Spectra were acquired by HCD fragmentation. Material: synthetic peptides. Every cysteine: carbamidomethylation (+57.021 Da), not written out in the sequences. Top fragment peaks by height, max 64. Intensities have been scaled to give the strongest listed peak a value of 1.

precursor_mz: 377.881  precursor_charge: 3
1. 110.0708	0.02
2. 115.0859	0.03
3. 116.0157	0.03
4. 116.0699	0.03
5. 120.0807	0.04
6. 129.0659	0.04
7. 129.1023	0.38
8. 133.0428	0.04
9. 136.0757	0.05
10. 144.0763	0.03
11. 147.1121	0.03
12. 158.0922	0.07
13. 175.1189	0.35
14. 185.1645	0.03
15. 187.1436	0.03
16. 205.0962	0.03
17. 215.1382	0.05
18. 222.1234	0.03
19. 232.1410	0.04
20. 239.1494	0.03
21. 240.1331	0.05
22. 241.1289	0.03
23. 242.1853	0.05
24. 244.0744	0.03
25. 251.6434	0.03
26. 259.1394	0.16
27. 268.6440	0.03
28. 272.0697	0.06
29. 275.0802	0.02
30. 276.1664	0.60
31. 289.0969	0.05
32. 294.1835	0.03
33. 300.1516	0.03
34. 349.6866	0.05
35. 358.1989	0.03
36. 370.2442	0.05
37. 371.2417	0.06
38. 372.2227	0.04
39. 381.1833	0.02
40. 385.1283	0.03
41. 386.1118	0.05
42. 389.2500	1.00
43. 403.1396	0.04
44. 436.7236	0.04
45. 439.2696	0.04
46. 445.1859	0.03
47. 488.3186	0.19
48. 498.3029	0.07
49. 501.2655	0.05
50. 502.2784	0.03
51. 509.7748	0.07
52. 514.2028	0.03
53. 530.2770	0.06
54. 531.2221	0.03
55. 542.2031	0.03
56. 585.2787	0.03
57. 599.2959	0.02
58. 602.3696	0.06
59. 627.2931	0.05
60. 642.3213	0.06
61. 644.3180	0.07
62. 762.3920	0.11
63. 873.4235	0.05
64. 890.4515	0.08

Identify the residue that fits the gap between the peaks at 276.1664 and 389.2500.
The spacing of 113.0836 matches leucine or isoleucine (L/I), whose residue mass is 113.0841.

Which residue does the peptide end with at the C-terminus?
The residue is arginine (R).

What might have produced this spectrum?
LKQCNVITR
Confidence: almost certain, 99%

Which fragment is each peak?
133.0428 imm C(cam) | 158.0922 y1-NH3 | 175.1189 y1 | 187.1436 internal IT-CO | 215.1382 internal IT | 242.1853 b2 | 259.1394 y2-NH3 | 275.0802 internal CN | 276.1664 y2 | 289.0969 internal QC | 370.2442 b3 | 371.2417 y3-H2O | 372.2227 y3-NH3 | 389.2500 y3 | 403.1396 internal QCN | 436.7236 y7-H2O^2 | 488.3186 y4 | 501.2655 y8-NH3^2 | 502.2784 a4 | 509.7748 y8^2 | 530.2770 b4 | 627.2931 b5-NH3 | 644.3180 b5 | 762.3920 y6 | 873.4235 y7-NH3 | 890.4515 y7